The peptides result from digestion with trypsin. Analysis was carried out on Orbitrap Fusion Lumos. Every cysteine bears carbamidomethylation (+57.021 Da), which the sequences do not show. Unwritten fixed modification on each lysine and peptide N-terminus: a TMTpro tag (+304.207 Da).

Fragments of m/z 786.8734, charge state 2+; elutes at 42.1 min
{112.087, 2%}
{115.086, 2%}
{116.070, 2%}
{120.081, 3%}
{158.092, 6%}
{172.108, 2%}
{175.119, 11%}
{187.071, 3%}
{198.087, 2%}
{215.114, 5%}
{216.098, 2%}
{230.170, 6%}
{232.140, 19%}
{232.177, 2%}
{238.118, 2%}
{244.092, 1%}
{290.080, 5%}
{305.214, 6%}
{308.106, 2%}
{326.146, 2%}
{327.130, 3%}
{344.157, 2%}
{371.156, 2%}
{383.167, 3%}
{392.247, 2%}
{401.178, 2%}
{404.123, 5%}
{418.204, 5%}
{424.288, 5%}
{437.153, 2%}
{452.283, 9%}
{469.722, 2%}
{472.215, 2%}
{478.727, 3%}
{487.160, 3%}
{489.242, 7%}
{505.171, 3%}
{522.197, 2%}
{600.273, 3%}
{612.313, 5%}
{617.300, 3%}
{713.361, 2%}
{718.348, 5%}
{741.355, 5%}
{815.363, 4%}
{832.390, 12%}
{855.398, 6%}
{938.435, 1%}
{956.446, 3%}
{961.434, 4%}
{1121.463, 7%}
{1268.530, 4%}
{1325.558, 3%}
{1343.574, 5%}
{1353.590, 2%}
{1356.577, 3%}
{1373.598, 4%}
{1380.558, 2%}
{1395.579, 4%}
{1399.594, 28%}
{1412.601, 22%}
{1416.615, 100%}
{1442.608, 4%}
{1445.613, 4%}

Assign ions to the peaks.
immonium R-NH3 at 112.087 | immonium F at 120.081 | y1-NH3 at 158.092 | y1 at 175.119 | y2-NH3 at 215.114 | y2 at 232.140 | int GEG at 244.092 | tag ion at 305.214 | y3-NH3 at 344.157 | y4-NH3 at 401.178 | int CEN at 404.123 | y4 at 418.204 | a1 at 424.288 | b1 at 452.283 | y5-NH3 at 472.215 | y5 at 489.242 | int CENT at 505.171 | y6-NH3 at 600.273 | b2 at 612.313 | y6 at 617.300 | a3 at 713.361 | y7 at 718.348 | b3 at 741.355 | y8-NH3 at 815.363 | y8 at 832.390 | b4 at 855.398 | b5-H2O at 938.435 | b5 at 956.446 | y9 at 961.434 | y10 at 1121.463

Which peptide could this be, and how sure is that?
FCENTQAGEGR 99%

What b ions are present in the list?
b1, b2, b3, b4 and b5.

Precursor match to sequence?
theoretical_mz=786.8734; error=0.0 ppm.